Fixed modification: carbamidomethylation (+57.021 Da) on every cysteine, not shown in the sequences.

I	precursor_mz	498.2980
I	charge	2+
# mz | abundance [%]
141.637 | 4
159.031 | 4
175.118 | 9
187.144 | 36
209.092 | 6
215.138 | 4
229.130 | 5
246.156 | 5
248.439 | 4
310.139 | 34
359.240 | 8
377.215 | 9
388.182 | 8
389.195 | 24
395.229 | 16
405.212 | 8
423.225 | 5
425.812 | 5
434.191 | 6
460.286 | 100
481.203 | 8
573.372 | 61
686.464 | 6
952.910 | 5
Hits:
* [Gln->pyro-Glu]-QPTLITLAR | high
Modified residues: cyclisation to pyroglutamate on the N-terminus
Molecular formula: C45H78N12O13
Calculated mass: 994.5811 Da
Mass error: +0.3 ppm
Explained intensity: 80%
Bonds covered: 7 of 8
Organism: Caenorhabditis elegans
Precursor neutral mass: 994.581 Da
Stretches of unproven order: Q1-P2
Annotated peaks: y1 at 175.118, y2 at 246.156, y3 at 359.240, y4 at 460.286, y5 at 573.372, y6 at 686.464, b2 at 209.092, b3 at 310.139, b4 at 423.225, y2-NH3 at 229.130, b4-H2O at 405.212, a4 at 395.229, internal TL-CO at 187.144, internal TL at 215.138

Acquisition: In terms of species, the sample is from Caenorhabditis elegans. The sample: material: whole worm lysate, RNA bait pulldown; time: gravid adult; medium: NGM plates with E. coli HB101. Digestion protease: trypsin. Instrument of acquisition: Q Exactive. Fragment m/z values are singly charged equivalents where a charge could be assigned, and as recorded otherwise.